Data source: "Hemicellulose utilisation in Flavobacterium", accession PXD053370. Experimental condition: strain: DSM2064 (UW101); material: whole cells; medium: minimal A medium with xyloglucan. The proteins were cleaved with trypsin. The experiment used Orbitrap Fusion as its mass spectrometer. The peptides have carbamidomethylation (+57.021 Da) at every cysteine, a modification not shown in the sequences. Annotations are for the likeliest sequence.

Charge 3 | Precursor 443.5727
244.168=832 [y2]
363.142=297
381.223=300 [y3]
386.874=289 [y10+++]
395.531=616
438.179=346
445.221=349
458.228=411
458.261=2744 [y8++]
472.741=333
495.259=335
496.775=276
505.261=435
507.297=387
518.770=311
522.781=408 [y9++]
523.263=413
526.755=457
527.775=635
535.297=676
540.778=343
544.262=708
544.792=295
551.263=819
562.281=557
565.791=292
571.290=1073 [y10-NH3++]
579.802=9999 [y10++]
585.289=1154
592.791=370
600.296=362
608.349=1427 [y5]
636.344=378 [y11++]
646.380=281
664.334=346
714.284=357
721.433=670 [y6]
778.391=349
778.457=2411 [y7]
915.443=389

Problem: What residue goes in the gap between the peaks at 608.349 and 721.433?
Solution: Gap 113.084: leucine or isoleucine (L/I), residue mass 113.084.

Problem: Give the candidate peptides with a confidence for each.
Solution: GLNEHGIINHPK, firm, 99%